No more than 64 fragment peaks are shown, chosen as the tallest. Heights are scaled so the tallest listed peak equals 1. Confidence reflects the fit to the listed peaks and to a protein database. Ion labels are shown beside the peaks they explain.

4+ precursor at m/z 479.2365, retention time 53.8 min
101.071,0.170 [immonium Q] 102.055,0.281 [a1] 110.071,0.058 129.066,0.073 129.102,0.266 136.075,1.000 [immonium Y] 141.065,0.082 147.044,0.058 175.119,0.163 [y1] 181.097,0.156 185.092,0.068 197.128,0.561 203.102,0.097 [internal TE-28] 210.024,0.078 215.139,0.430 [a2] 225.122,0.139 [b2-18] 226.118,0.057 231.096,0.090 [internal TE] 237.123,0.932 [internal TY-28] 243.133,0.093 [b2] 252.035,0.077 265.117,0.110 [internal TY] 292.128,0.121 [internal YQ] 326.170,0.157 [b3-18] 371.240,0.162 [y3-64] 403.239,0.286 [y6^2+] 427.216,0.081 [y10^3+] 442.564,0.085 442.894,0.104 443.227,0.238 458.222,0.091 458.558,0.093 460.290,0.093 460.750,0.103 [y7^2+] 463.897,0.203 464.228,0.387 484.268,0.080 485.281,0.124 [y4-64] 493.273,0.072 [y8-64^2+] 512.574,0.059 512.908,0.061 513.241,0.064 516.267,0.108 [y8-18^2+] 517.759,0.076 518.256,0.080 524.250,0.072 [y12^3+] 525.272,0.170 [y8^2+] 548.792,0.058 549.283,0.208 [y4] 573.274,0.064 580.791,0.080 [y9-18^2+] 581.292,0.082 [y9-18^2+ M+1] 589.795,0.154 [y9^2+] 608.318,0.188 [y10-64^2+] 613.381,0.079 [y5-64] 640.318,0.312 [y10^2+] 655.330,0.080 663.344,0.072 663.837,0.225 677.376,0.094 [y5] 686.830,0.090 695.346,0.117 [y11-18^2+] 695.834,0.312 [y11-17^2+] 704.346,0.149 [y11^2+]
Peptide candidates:
- ELTYQTEEDKKNLM(+15.99)R: confident, 99%
Modified residues: oxidation on M14
Elemental formula: C80H132N22O30S
Intensity explained: 64%
Cleavages seen: 11 of 14
Organism: Mus musculus

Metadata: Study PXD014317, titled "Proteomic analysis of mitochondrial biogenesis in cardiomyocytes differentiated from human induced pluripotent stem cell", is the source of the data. The study's record names Homo sapiens and Mus musculus. Digest: trypsin. The peptides were measured on Q Exactive.